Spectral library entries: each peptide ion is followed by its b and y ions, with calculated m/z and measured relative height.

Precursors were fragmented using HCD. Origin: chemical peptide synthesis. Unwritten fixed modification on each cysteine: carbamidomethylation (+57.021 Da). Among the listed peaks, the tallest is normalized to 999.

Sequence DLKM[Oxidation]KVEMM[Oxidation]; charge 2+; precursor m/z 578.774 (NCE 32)
166.0532 999 y1
229.1183 211 b2
297.0937 218 y2
357.2133 55 b3
426.1363 22 y3
464.7187 185 y7++
496.2512 22 b8++
504.2487 41 b4
521.2607 95 y8++
525.2047 26 y4
632.3436 44 b5
653.2997 60 y5
731.4120 39 b6
800.3351 119 y6
860.4546 43 b7
928.4301 58 y7
991.4951 57 b8

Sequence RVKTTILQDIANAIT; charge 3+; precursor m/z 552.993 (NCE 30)
120.0655 326 y1
233.1496 92 y2
256.1768 42 b2
293.6872 5 b5++
350.2292 16 b6++
384.2718 23 b3
406.7713 10 b7++
470.8005 39 b8++
485.3195 13 b4
528.3140 467 b9++
584.8561 290 b10++
586.3671 12 b5
620.3746 375 b11++
677.3961 999 b12++
712.9146 976 b13++
769.4567 12 b14++
812.5353 47 b7
940.5938 31 b8
1055.6207 41 b9
1168.7048 24 b10
1239.7419 14 b11
1424.8220 10 b13

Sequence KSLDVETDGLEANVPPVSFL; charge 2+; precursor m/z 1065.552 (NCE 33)
132.1019 6 y1
279.1703 29 y2
329.2183 8 b3
366.2024 20 y3
444.2453 26 b4
465.2708 5 y4
529.7719 7 b10++
543.3137 33 b5
562.3235 95 y5
594.2932 21 b11++
629.8117 9 b12++
659.3763 999 y6
672.3563 36 b6
686.8332 12 b13++
736.3674 30 b14++
758.4447 10 y7
773.4039 15 b7
784.8937 9 b15++
833.4202 7 b16++
888.4309 60 b8
945.4524 27 b9
1058.5364 51 b10
1187.5790 35 b11
1258.6161 23 b12
1372.6591 32 b13
1471.7275 55 b14

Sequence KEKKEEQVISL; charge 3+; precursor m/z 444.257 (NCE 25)
132.1019 430 y1
219.1339 684 y2
258.1448 12 b2
332.2180 9 y3
386.2398 23 b3
450.7429 51 b7++
500.2771 685 b8++
556.8192 999 b9++
600.3351 865 b10++
643.3774 11 b5
772.4199 14 b6
900.4785 32 b7
999.5469 47 b8

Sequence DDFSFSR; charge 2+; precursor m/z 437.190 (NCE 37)
175.1190 311 y1
231.0612 185 b2
262.1510 187 y2
409.2194 378 y3
496.2514 999 y4
643.3198 367 y5
758.3468 20 y6

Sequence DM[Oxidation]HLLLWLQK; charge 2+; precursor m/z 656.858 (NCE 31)
147.1128 480 y1
263.0696 66 b2
275.1714 368 y2
388.2554 374 y3
400.1285 562 b3
513.2126 480 b4
525.8266 999 y8++
574.3348 612 y4
599.3443 326 y9++
626.2966 509 b5
687.4188 536 y5
739.3807 569 b6
800.5029 920 y6
913.5870 710 y7
925.4600 384 b7
1038.5441 224 b8
1050.6459 365 y8